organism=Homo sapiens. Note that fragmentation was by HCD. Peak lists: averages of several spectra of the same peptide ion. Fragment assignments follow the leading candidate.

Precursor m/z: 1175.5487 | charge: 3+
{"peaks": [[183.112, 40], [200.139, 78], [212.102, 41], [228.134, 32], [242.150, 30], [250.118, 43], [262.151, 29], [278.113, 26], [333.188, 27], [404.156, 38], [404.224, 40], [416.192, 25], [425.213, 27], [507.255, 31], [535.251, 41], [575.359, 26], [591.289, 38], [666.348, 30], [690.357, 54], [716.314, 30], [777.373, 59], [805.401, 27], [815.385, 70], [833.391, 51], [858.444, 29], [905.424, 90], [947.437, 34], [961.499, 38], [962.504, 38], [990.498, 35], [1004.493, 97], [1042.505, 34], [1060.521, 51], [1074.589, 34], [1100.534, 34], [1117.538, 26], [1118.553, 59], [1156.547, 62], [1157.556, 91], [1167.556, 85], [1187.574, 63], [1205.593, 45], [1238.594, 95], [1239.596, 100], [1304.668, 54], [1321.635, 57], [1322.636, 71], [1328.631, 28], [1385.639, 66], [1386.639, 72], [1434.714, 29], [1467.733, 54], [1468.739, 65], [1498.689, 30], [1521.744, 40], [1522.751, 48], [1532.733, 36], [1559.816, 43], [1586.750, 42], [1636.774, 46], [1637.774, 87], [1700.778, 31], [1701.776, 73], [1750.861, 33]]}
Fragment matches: y2 +SR 262.151, y3 +A 333.188, y4 +A 404.224, y7 +NC(cam)V 777.373, y8 +Q 905.424, y9 +V 1004.493, y10 +Y 1167.556, y11 +A 1238.594, y12 +M(ox) 1385.639, y15 +DSL 1700.778, y20²⁺ 1117.538, y12-CH4SO 1321.635, y13-CH4SO 1434.714, y14-CH4SO 1521.744, y15-CH4SO 1636.774, int. VAA 242.150, y11 M+1 1239.596, y12-CH4SO M+1 1322.636, y12 M+1 1386.639, y14-CH4SO M+1 1522.751, y15-CH4SO M+1 1637.774
Best match: SSADAGRQTM(ox)RNYSGLIDSLM(ox)AYVQNC(cam)VAASR
Match confidence: high, 90%
PTMs: oxidation on M10, oxidation on M21 and carbamidomethylation on C27 | Calculated mass: 3523.6242 Da | Cleavages seen: 11 of 31 | Protein: Plakophilin-1 (PKP1, Q13835)